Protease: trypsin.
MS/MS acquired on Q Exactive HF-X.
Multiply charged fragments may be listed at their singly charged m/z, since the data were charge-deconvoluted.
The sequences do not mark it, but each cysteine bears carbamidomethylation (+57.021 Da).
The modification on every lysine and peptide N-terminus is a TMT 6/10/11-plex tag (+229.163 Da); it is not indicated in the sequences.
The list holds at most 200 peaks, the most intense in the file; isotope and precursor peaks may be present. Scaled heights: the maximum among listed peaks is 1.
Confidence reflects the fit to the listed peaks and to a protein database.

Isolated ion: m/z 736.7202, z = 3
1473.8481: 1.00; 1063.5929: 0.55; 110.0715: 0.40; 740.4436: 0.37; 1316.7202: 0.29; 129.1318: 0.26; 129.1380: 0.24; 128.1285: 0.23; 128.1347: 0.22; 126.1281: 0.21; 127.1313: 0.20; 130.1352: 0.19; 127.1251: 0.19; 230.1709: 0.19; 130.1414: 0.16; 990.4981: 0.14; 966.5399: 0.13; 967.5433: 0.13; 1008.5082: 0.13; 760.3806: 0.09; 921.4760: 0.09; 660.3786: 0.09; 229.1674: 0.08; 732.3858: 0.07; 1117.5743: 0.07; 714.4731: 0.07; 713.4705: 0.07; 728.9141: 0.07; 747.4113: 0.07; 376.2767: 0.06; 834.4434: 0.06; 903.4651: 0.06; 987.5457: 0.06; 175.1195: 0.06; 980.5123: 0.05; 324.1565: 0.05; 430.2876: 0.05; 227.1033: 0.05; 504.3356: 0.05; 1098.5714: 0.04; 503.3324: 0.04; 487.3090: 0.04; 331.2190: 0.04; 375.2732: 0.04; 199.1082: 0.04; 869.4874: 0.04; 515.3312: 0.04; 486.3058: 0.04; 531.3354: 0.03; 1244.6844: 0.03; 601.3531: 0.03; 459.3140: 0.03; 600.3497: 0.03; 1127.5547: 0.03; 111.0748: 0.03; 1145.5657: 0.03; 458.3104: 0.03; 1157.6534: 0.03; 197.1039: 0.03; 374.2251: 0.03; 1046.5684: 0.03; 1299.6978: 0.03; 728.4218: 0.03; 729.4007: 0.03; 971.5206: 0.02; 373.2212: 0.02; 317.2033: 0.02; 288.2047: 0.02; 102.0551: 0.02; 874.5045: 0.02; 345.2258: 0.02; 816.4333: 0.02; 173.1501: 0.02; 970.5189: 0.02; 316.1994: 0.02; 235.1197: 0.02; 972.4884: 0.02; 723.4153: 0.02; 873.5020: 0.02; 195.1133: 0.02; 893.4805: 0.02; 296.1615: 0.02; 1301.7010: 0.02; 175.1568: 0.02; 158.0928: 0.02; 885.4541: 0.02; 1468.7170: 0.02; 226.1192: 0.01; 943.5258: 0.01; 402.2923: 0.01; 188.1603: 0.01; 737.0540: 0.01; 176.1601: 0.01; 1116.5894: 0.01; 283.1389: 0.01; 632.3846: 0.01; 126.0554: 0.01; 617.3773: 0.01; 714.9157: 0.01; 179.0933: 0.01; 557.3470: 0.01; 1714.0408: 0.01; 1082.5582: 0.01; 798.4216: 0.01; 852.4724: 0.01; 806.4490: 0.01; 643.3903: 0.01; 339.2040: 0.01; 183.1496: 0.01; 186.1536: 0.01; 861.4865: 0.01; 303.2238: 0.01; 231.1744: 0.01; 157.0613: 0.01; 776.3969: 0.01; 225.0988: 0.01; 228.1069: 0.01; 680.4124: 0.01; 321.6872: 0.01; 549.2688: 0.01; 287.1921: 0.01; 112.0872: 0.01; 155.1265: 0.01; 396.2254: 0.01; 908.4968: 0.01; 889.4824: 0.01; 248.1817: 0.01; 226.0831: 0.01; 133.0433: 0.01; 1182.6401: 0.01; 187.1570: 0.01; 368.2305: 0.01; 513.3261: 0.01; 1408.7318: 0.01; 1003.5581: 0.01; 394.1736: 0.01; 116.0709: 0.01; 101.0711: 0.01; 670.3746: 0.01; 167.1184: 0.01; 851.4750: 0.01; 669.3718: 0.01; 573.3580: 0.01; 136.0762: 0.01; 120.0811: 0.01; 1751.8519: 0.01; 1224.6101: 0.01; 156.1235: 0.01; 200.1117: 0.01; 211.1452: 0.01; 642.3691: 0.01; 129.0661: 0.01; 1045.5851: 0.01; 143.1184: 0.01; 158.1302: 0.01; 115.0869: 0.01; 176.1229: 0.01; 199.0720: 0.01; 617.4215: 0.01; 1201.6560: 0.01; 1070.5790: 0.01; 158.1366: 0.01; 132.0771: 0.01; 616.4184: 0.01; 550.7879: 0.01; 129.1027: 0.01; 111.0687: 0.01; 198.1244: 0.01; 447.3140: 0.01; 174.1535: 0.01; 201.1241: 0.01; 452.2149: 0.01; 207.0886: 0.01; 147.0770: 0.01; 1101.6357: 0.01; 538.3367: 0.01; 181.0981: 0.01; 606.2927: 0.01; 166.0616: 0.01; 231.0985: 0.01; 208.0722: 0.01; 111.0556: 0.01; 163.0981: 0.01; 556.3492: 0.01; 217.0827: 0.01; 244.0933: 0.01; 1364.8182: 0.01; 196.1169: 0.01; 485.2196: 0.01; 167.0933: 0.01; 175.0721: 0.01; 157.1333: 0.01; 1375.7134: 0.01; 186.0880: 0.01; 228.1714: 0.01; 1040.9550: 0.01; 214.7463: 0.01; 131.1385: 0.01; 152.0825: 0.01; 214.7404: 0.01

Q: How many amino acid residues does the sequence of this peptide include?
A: Residue count: 19.

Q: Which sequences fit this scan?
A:
  TVTESSSSHPPEPQGLGLR | 99%

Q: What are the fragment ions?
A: {"175.1195": "y1", "288.2047": "y2", "345.2258": "y3", "458.3104": "y4", "515.3312": "y5", "643.3903": "y6", "740.4436": "y7", "869.4874": "y8", "966.5399": "y9", "1063.5929": "y10", "331.2190": "b1", "430.2876": "b2", "531.3354": "b3", "660.3786": "b4", "747.4113": "b5", "834.4434": "b6", "921.4760": "b7", "1008.5082": "b8", "1145.5657": "b9", "1468.7170": "b12", "158.0928": "y1-NH3", "723.4153": "y7-NH3", "851.4750": "y8-H2O", "1045.5851": "y10-H2O", "1046.5684": "y10-NH3", "1182.6401": "y11-H2O", "513.3261": "b3-H2O", "642.3691": "b4-H2O", "729.4007": "b5-H2O", "816.4333": "b6-H2O", "903.4651": "b7-H2O", "990.4981": "b8-H2O", "1127.5547": "b9-H2O", "1224.6101": "b10-H2O", "303.2238": "a1", "402.2923": "a2", "632.3846": "a4", "806.4490": "a6", "893.4805": "a7", "980.5123": "a8", "1117.5743": "a9", "147.0770": "int SS-CO", "157.0613": "int SS-H2O", "167.1184": "int PP-CO", "175.0721": "int SS", "186.0880": "int QG", "195.1133": "int PP", "197.1039": "int SH-CO", "198.1244": "int PQ-CO", "199.0720": "int ES-H2O", "199.1082": "int PE-CO", "201.1241": "int VT", "207.0886": "int SH-H2O", "217.0827": "int ES", "225.0988": "int SH", "226.1192": "int PQ", "227.1033": "int PE", "231.0985": "int TE", "235.1197": "int HP", "283.1389": "int PQG", "324.1565": "int PPE", "396.2254": "int PQGL", "452.2149": "int PEPQ", "549.2688": "int PPEPQ", "606.2927": "int PPEPQG", "101.0711": "imm. Q", "102.0551": "imm. E", "110.0715": "imm. H", "112.0872": "imm. R-NH3", "230.1709": "tag ion", "126.1281": "reporter", "127.1251": "reporter", "127.1313": "reporter", "128.1285": "reporter", "128.1347": "reporter", "129.1318": "reporter", "129.1380": "reporter", "130.1352": "reporter", "130.1414": "reporter", "131.1385": "reporter", "111.0748": "imm. H iso1", "176.1229": "y1 iso1", "196.1169": "int PP iso1", "200.1117": "int PE-CO iso1", "228.1069": "int PE iso1", "231.1744": "tag ion iso1", "967.5433": "y9 iso1"}

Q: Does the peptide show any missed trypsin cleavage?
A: Missed cleavages: none.

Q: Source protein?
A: Specifically androgen-regulated gene protein (SARG, Q9BW04), residues 110 to 128.

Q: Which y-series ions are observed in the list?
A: y1, y2, y3, y4, y5, y6, y7, y8, y9 and y10.